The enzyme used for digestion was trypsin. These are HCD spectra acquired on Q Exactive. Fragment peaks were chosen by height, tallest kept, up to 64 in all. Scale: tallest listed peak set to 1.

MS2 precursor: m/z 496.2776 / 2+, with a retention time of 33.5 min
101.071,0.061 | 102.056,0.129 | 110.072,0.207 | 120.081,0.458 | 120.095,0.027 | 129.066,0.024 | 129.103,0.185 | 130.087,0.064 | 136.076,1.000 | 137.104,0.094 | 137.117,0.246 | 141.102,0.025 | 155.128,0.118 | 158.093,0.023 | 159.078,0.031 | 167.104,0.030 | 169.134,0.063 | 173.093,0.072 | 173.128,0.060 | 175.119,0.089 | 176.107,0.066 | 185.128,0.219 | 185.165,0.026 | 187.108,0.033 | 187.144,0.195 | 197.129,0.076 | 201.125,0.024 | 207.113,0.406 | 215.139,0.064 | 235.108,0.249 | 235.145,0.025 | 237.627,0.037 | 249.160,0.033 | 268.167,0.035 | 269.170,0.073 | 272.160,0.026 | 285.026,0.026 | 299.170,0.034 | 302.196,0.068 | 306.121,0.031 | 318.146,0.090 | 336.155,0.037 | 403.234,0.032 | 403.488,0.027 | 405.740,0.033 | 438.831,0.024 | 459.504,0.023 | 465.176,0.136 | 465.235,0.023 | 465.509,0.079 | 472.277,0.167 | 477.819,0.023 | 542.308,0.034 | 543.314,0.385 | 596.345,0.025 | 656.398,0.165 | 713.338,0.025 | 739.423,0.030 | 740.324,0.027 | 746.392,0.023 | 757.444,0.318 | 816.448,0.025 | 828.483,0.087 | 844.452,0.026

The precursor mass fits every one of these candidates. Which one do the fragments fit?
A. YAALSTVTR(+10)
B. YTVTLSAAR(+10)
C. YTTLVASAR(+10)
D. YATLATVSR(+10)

Option D: YATLATVSR(+10). b and y ion matches: 4 for A, 3 for B, 2 for C and 9 for D.

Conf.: very strong
Annotated peaks:
mz,ion
136.076,Imm-Y
173.093,AT internal
173.128,TV-CO internal
185.128,y1
187.108,VS internal
187.144,TL-CO internal
197.129,TL-H2O internal
201.125,TV internal
207.113,a2
215.139,TL internal
235.108,b2
272.160,y2
318.146,b3-H2O
336.155,b3
405.740,y8-H2O^2
472.277,y4
543.314,y5
656.398,y6
757.444,y7
828.483,y8